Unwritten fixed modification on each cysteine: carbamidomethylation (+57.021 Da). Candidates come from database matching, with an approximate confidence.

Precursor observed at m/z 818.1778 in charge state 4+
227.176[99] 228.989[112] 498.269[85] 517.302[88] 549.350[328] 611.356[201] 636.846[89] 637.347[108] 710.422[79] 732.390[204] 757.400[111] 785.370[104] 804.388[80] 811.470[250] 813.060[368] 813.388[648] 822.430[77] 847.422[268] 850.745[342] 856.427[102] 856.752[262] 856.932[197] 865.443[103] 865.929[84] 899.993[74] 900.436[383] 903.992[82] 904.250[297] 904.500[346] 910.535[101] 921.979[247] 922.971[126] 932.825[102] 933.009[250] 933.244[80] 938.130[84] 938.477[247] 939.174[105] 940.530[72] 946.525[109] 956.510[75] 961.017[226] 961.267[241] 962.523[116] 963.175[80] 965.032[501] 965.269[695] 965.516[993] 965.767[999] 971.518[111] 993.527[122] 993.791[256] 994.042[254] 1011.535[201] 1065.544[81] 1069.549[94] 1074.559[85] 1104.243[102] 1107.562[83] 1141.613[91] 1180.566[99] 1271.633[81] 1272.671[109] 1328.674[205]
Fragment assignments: y4 at 498.269, y6 at 710.422, y7 at 811.470, y8 at 910.535, y12 at 1328.674, b6 at 611.356, b16++ at 757.400, b18++ at 865.443, b19++ at 921.979, b20++ at 971.518, b24++ at 1180.566, b18-H2O++ at 856.427, b18-NH3++ at 856.932, b20-H2O++ at 962.523, b23-NH3++ at 1107.562, b26-H2O++ at 1271.633
Possible sequences:
#1 KRTGPAATTLSDTAAAESLVDSSEVTVIGFFK	90%
Molecular formula: C143H233N37O50; Calculated mass: 3268.6827 Da; Bonds covered: 9 of 31; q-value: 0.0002; From protein: Protein disulfide-isomerase (P4hb, P09103); Order not shown by the fragments: K1-A6, A7-A16, E17-S18, D21-E24, V27-I28, G29-K32

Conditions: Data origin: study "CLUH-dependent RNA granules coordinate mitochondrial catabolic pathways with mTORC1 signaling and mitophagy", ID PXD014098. Organism: Mus musculus. Experimental condition: material: primary hepatocytes; genotype: liver-specific Cluh knockout. Cleaved with trypsin. Instrument = Q Exactive; fragmentation = HCD.